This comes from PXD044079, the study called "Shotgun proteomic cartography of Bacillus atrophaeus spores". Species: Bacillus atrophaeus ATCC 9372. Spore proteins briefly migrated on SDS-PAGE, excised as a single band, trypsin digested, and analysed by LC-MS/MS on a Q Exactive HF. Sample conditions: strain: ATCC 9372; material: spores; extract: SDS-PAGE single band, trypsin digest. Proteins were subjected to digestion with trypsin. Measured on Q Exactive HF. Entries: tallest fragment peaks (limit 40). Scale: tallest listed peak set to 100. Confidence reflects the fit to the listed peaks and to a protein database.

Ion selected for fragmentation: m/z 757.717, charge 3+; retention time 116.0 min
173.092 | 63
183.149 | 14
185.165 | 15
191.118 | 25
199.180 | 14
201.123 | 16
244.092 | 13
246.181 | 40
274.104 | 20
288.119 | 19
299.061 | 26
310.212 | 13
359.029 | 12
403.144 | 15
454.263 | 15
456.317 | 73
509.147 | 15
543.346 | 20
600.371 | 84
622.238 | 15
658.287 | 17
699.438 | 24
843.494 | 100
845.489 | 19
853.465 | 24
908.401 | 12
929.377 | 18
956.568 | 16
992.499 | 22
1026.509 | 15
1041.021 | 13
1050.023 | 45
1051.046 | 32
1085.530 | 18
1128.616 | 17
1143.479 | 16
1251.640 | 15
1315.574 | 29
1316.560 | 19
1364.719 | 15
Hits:
- TADDYDLILTGDLSGVGSPIVK + a sodium ion in place of a proton (+21.982 Da) (site open), good
From protein: Stage V sporulation protein AD (BATR1942_09985, A0ABM5LYG5) | Location: 223-244 | Organism: Bacillus atrophaeus
Identified fragments:
  843.494 y9+
  600.371 y6+
  456.317 y4+
  173.092 b2+
  1050.023 y20++
  246.181 y2+
  1315.574 b12+
  853.465 y17++
  699.438 y7+
  992.499 y19++
  543.346 y5+
  288.119 b3+
  1085.530 y21++
  956.568 y10+
  201.123 LS internal
  1251.640 y13+
  403.144 b4+
  1364.719 y14+
  509.147 DDYD internal
  310.212 PIV internal
  1041.021 y20-H2O++